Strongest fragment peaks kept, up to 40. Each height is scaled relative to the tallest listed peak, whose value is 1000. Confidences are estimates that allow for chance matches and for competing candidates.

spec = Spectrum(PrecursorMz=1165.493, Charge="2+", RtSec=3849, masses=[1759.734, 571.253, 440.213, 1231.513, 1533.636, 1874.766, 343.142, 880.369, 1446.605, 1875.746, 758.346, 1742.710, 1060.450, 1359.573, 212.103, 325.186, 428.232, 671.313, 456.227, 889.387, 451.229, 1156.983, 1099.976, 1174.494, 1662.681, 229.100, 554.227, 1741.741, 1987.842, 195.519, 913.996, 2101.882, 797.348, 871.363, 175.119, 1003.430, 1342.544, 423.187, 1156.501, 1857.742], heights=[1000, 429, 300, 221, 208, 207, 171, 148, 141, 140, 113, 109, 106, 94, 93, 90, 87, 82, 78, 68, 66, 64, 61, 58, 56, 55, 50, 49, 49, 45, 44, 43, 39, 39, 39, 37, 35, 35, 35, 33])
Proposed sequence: MPNLDPESSQGNGNMSGYFER [confident]
Modifications: none
Formula: C96H144N28O36S2
Matched intensity: 93%
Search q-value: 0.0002
Protein: Putative membrane protein (PBR_2390, D8DUB4)
Fragment ions: 175.119: y1 | 212.103: internal PN | 229.100: b2 | 325.186: internal PNL | 343.142: b3 | 428.232: a4 | 440.213: internal PNLD | 451.229: y3 | 456.227: b4 | 554.227: b5-NH3 | 571.253: b5 | 671.313: y5 | 758.346: y6 | 797.348: b7 | 880.369: y16^2+ | 889.387: y7 | 1003.430: y8 | 1060.450: y9 | 1099.976: y20^2+ | 1156.501: b11 | 1156.983: prec-NH3^2+ | 1174.494: y10 | 1231.513: y11 | 1342.544: y12-NH3 | 1359.573: y12 | 1446.605: y13 | 1533.636: y14 | 1662.681: y15 | 1742.710: y16-NH3 | 1759.734: y16 | 1857.742: y17-NH3 | 1874.766: y17 | 1987.842: y18 | 2101.882: y19

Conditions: Sample organism: Segatella baroniae B14. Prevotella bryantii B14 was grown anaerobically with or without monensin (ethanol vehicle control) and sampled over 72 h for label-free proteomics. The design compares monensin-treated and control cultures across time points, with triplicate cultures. The protein sample was treated with trypsin for digestion. Fragment spectra were generated by HCD and measured on Q Exactive HF.